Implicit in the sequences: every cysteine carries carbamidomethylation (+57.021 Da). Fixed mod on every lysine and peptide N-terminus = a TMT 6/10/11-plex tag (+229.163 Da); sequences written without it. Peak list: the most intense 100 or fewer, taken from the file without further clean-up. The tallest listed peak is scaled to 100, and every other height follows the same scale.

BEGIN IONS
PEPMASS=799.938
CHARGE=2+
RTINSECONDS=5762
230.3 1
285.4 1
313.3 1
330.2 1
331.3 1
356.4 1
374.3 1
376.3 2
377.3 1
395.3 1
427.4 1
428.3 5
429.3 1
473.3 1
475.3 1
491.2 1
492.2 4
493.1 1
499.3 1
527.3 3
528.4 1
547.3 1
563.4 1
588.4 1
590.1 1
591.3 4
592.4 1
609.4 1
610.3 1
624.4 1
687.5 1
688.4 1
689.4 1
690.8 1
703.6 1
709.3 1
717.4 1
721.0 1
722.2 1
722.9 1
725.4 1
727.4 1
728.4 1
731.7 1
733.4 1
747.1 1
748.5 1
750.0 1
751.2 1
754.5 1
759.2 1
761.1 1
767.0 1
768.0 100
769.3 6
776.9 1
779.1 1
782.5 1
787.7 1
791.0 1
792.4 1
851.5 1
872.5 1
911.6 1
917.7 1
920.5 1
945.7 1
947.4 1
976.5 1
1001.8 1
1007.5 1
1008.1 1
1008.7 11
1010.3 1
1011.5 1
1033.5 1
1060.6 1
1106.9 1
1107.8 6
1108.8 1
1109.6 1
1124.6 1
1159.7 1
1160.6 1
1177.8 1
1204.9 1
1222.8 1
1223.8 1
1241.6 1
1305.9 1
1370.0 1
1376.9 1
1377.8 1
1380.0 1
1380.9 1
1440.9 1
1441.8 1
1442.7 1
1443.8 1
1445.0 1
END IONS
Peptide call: M[Oxidation]DVPYCIVK
Confidence: 99%
PTMs: oxidation on M1; Molecular formula: C66[13C]8H121N13[15N]2O19S2; Matched intensity: 16%; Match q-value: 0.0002; Protein's organism: Paratrimastix pyriformis
Peak identities:
376.3  y1
1008.7  y6
1107.8  y7
492.2  b2
591.3  b3
493.1  b2 iso1
592.4  b3 iso1
1108.8  y7 iso1

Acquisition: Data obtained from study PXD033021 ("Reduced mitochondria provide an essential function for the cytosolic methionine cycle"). The sample originates from Paratrimastix pyriformis. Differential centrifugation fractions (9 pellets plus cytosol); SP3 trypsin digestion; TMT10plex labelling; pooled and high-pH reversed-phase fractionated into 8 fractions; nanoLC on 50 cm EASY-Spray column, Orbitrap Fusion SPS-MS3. Conditions of this sample: material: cells; tmt channels: differential centrifugation subcellular fractions (LOPIT). Enzymatic digestion was performed using trypsin. Fragmentation: CID; instrument: Orbitrap Fusion. The fragment scans are low resolution (about ±0.5 m/z).